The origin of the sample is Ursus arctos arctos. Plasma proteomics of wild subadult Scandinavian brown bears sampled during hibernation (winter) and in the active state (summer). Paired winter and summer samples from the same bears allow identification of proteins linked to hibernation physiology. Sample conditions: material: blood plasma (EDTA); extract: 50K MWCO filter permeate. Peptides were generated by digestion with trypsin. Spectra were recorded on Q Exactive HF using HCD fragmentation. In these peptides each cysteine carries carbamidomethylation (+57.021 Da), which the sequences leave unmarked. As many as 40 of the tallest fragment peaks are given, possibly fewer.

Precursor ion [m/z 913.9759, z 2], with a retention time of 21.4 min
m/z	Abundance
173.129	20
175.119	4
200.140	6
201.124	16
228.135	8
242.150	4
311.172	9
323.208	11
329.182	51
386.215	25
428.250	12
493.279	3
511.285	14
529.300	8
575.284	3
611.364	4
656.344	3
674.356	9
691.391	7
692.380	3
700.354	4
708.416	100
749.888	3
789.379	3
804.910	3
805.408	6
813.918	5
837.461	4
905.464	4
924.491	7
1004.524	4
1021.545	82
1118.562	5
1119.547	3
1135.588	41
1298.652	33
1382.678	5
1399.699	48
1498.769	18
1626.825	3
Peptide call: SIQVTYNPSEPPKPNR
ID confidence: very strong, 99%
Modified residues: none
Cleavages seen: 12 of 15
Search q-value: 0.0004
Measured neutral mass: 1825.937 Da
Identified fragments: 173.129: a2, 175.119: y1, 200.140: int(QV-CO), 201.124: b2, 228.135: int(QV), 242.150: int(IQ), 311.172: b3-H2O, 323.208: int(PPK), 329.182: b3, 386.215: y3, 428.250: b4, 529.300: b5, 611.364: y5, 674.356: b6-H2O, 691.391: y6-NH3, 700.354: y12²⁺, 708.416: y6, 749.888: y13²⁺, 789.379: b7-NH3, 804.910: y14-H2O²⁺, 805.408: y14-NH3²⁺, 813.918: y14²⁺, 837.461: y7, 905.464: prec-NH3²⁺, 924.491: y8, 1004.524: y9-NH3, 1021.545: y9, 1118.562: y10-NH3, 1135.588: y10, 1298.652: y11, 1382.678: y12-NH3, 1399.699: y12, 1498.769: y13, 1626.825: y14